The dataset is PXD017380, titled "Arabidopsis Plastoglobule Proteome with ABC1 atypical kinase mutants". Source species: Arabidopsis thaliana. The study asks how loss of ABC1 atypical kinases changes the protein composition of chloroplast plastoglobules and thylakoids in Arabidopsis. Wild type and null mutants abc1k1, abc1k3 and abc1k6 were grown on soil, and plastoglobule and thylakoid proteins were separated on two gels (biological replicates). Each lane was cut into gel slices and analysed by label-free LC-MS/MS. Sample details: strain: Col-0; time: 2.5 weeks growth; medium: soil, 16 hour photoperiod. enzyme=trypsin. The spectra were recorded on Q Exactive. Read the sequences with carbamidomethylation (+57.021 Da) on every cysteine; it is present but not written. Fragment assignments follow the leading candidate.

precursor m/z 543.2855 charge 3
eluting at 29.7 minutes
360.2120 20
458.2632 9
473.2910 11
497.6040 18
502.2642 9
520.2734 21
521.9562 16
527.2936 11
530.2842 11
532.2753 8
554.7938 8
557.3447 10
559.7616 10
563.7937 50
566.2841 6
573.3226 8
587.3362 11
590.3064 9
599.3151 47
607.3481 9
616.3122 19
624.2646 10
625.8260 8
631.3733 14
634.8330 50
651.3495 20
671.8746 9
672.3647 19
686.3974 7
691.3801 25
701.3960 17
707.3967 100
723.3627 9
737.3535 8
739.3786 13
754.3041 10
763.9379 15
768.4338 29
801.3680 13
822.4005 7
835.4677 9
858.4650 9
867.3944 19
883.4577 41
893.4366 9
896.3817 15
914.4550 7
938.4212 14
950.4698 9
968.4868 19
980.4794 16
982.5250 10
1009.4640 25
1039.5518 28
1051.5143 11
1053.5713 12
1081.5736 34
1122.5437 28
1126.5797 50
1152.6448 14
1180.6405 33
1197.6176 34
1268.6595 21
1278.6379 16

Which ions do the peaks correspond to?
- 631.3733: y5+
- 768.4338: y6+ +H
- 883.4577: y7+ +D
- 982.5250: y8+ +V
- 1039.5518: y9+ +G
- 520.2734: y9++
- 1126.5797: y10+ +S
- 563.7937: y10++
- 1197.6176: y11+ +A
- 599.3151: y11++
- 1268.6595: y12+ +A
- 634.8330: y12++
- 691.3801: y13++ +L
- 554.7938: y10-H2O++
- 590.3064: y11-H2O++
- 625.8260: y12-H2O++
- 521.9562: precursor-CH4SO+++

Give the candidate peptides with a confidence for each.
M(ox)VLAASGVDHEELLK
P(correct): 0.99
Other contenders: nothing close

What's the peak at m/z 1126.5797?
The ion observed at m/z 1126.5797 is y10+. It represents the last 10 residues (SGVDHEELLK), charge 1+.

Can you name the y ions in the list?
y5, y6, y7, y8, y9, y10, y11, y12 and y13.